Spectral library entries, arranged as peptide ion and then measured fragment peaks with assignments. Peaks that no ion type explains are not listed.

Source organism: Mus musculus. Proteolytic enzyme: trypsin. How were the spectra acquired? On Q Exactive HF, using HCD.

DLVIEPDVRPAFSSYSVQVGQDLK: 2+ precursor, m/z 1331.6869
m/z 129.10, Int. 23 y1-H2O
m/z 130.09, Int. 10 y1-NH3
m/z 136.08, Int. 5 Imm-Y
m/z 147.11, Int. 24 y1
m/z 186.09, Int. 4 internal-GQ
m/z 201.12, Int. 19 a2
m/z 213.16, Int. 7 internal-LV
m/z 228.13, Int. 7 internal-VQ
m/z 229.12, Int. 55 b2
m/z 242.18, Int. 7 y2-H2O
m/z 243.13, Int. 7 internal-IE
m/z 260.20, Int. 69 y2
m/z 285.15, Int. 4 internal-QVG
m/z 301.11, Int. 13 internal-GQD
m/z 328.19, Int. 100 b3
m/z 342.20, Int. 5 internal-VIE
m/z 357.21, Int. 4 y3-H2O
m/z 375.22, Int. 27 y3
m/z 400.18, Int. 9 internal-VGQD
m/z 414.19, Int. 5 internal-GQDL
m/z 441.27, Int. 29 b4
m/z 485.27, Int. 7 y4-H2O
m/z 486.25, Int. 5 y4-NH3
m/z 503.28, Int. 12 y4
m/z 542.32, Int. 4 a5
m/z 560.30, Int. 86 y5
m/z 570.31, Int. 20 b5
m/z 659.37, Int. 47 y6
m/z 769.41, Int. 7 y7-H2O
m/z 770.40, Int. 15 y7-NH3
m/z 787.43, Int. 27 y7
m/z 886.50, Int. 9 y8
m/z 940.99, Int. 84 y17++
m/z 973.53, Int. 13 y9
m/z 1037.56, Int. 18 b9
m/z 1047.03, Int. 58 y19++
m/z 1111.56, Int. 12 y20++
m/z 1136.59, Int. 4 y10
m/z 1168.10, Int. 16 y21++
m/z 1205.65, Int. 4 b11
m/z 1217.63, Int. 10 y22++
m/z 1223.62, Int. 6 y11
m/z 1274.17, Int. 19 y23++
m/z 1310.66, Int. 7 y12
m/z 1322.68, Int. 24 precursor-H2O++
m/z 1323.17, Int. 43 precursor-NH3++
m/z 1352.72, Int. 6 b12
m/z 1526.78, Int. 4 b14
m/z 1625.81, Int. 13 y15
m/z 1661.85, Int. 4 a15
m/z 1689.84, Int. 10 b15
m/z 1776.87, Int. 10 b16
m/z 1847.94, Int. 14 a17
m/z 1875.94, Int. 23 b17
m/z 1880.98, Int. 14 y17
m/z 1976.01, Int. 5 a18
m/z 2004.00, Int. 20 b18
m/z 2075.07, Int. 14 y19-H2O
m/z 2093.06, Int. 20 y19
m/z 2103.07, Int. 21 b19
m/z 2160.10, Int. 7 b20
m/z 2222.11, Int. 7 y20
m/z 2288.13, Int. 7 b21
m/z 2403.18, Int. 14 b22
Conf.: 0.99

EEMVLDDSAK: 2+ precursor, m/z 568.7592
m/z 129.10, Int. 45 y1-H2O
m/z 130.09, Int. 17 y1-NH3
m/z 147.11, Int. 42 y1
m/z 200.14, Int. 7 y2-H2O
m/z 201.12, Int. 8 y2-NH3
m/z 218.15, Int. 11 y2
m/z 231.10, Int. 38 a2
m/z 241.08, Int. 21 b2-H2O
m/z 259.09, Int. 42 b2
m/z 305.18, Int. 21 y3
m/z 372.12, Int. 29 b3-H2O
m/z 389.13, Int. 3 internal-DDSA
m/z 390.13, Int. 8 b3
m/z 420.21, Int. 23 y4
m/z 431.18, Int. 3 internal-LDDS
m/z 471.19, Int. 4 b4-H2O
m/z 535.23, Int. 40 y5
m/z 630.31, Int. 4 y6-H2O
m/z 648.32, Int. 100 y6
m/z 747.39, Int. 44 y7
m/z 878.43, Int. 29 y8
Conf.: 0.99

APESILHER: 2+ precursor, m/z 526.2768
m/z 141.10, Int. 52 a2
m/z 169.10, Int. 34 b2
m/z 175.12, Int. 24 y1
m/z 280.13, Int. 5 b3-H2O
m/z 296.12, Int. 6 internal-PES-H2O
m/z 298.14, Int. 9 b3
m/z 304.16, Int. 12 y2
m/z 314.13, Int. 16 internal-PES
m/z 367.16, Int. 7 b4-H2O
m/z 368.71, Int. 3 y6-H2O++
m/z 377.71, Int. 5 y6++
m/z 385.17, Int. 9 b4
m/z 424.19, Int. 4 y3-NH3
m/z 427.22, Int. 4 internal-PESI
m/z 433.23, Int. 6 y7-H2O++
m/z 441.22, Int. 37 y3
m/z 470.26, Int. 6 a5
m/z 481.75, Int. 9 y8-H2O++
m/z 490.76, Int. 73 y8++
m/z 498.25, Int. 3 b5
m/z 537.28, Int. 4 y4-NH3
m/z 554.30, Int. 54 y4
m/z 667.39, Int. 24 y5
m/z 736.41, Int. 3 y6-H2O
m/z 737.39, Int. 5 y6-NH3
m/z 754.42, Int. 100 y6
m/z 865.45, Int. 11 y7-H2O
m/z 866.44, Int. 9 y7-NH3
m/z 883.46, Int. 83 y7
m/z 980.51, Int. 13 y8
Conf.: 0.99

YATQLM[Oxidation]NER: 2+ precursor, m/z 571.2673
m/z 136.08, Int. 100 Imm-Y
m/z 145.10, Int. 5 internal-AT-CO
m/z 155.08, Int. 4 internal-AT-H2O
m/z 158.09, Int. 3 y1-NH3
m/z 173.09, Int. 7 internal-AT
m/z 175.12, Int. 21 y1
m/z 207.11, Int. 58 a2
m/z 212.10, Int. 7 internal-TQ-H2O
m/z 230.11, Int. 21 internal-TQ
m/z 235.11, Int. 37 b2
m/z 283.14, Int. 5 internal-ATQ-H2O
m/z 301.15, Int. 8 internal-ATQ
m/z 304.16, Int. 4 y2
m/z 318.14, Int. 4 b3-H2O
m/z 336.15, Int. 5 b3
m/z 394.69, Int. 7 y6-H2O++
m/z 401.18, Int. 3 y3-NH3
m/z 403.69, Int. 3 y6++
m/z 418.20, Int. 12 y3
m/z 445.21, Int. 3 y7-H2O++
m/z 446.20, Int. 2 b4-H2O
m/z 454.22, Int. 4 y7++
m/z 480.73, Int. 5 y8-H2O++
m/z 501.24, Int. 16 y4-CH4SO
m/z 565.24, Int. 21 y4
m/z 614.32, Int. 30 y5-CH4SO
m/z 678.32, Int. 40 y5
m/z 742.38, Int. 18 y6-CH4SO
m/z 789.35, Int. 7 y6-NH3
m/z 806.38, Int. 19 y6
m/z 843.43, Int. 37 y7-CH4SO
m/z 907.43, Int. 27 y7
m/z 914.47, Int. 13 y8-CH4SO
m/z 978.46, Int. 11 y8
Conf.: 0.99